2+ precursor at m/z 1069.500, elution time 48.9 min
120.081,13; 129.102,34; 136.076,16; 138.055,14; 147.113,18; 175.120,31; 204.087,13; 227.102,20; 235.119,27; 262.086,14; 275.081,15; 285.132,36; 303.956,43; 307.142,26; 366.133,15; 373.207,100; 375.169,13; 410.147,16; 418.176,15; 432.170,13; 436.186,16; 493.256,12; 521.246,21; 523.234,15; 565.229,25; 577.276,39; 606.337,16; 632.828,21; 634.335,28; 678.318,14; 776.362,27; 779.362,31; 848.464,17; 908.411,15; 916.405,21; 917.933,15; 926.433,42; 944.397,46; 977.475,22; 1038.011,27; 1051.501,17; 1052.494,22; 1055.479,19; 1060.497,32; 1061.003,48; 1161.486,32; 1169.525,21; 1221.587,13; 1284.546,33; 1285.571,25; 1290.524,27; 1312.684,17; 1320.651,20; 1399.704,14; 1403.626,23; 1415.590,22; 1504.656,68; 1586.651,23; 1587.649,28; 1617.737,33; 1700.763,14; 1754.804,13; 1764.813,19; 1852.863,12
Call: AAGSPHLTLEFC[Carbamidomethyl]NYPSSMR
ID confidence: 0.99
Chemical formula: C92H140N26O29S2
Theoretical neutral mass: 2136.9721 Da
Bonds covered: 9 of 18
From protein: Target of EGR1 protein 1 (TOE1, Q96GM8)
Residues: 260-278
Protein's organism: Homo sapiens
Order not shown by the fragments: A1-S4, F11-Y14, P15-M18
Matched peaks: 120.081 [imm. F], 136.076 [imm. Y], 175.120 [y1], 375.169 [internal-NYP], 493.256 [a6], 521.246 [b6], 577.276 [y5], 606.337 [a7], 634.335 [b7], 848.464 [b9], 908.411 [b17-NH3²⁺], 917.933 [y15-NH3²⁺], 926.433 [y15²⁺], 1060.497 [precursor-H2O²⁺], 1061.003 [precursor-H2O²⁺ iso1], 1161.486 [y9], 1290.524 [y10], 1403.626 [y11], 1504.656 [y12], 1617.737 [y13], 1754.804 [y14]

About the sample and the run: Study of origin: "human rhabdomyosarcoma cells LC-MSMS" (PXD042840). Sample: Homo sapiens. Conditions of this sample: run type: blank. Proteolysis was carried out with trypsin. How were the spectra acquired? On Q Exactive HF, using HCD.